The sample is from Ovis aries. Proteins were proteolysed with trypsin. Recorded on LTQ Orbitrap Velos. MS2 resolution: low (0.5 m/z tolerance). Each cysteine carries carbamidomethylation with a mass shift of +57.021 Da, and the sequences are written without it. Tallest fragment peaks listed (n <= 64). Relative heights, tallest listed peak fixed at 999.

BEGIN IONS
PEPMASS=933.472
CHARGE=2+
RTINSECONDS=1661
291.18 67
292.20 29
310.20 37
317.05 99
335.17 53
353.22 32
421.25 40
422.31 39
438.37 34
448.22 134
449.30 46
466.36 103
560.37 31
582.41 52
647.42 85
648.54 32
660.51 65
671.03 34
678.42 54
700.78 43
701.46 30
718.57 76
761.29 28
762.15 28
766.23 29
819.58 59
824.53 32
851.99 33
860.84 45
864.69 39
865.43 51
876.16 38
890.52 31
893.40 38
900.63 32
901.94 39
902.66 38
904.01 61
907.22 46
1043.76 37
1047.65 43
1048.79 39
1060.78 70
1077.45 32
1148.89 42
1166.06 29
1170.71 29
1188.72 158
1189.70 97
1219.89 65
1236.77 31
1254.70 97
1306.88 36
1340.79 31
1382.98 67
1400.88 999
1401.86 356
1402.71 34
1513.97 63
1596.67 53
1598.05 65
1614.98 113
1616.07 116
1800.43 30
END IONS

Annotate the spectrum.
310.20 y2; 560.37 y4; 647.42 y5; 718.57 y6; 819.58 y7; 1060.78 y9; 1188.72 y10; 1400.88 y12; 1513.97 y13; 1614.98 y14; 353.22 b3; 466.36 b4; 678.42 b6; 1047.65 b9; 1148.89 b10; 1219.89 b11; 1306.88 b12; 701.46 y6-NH3; 1043.76 y9-NH3; 1170.71 y10-H2O; 1382.98 y12-H2O; 1598.05 y14-NH3; 448.22 b4-H2O; 660.51 b6-H2O; 438.37 a4; 648.54 y5 13C; 1189.70 y10 13C; 1401.86 y12 13C; 1616.07 y14 13C

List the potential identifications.
#1 HNTIPDKQITASSYYK | 0.99

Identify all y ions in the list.
y2, y4, y5, y6, y7, y9, y10, y12, y13 and y14.

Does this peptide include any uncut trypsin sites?
Missed cleavage count: 1; located after K7.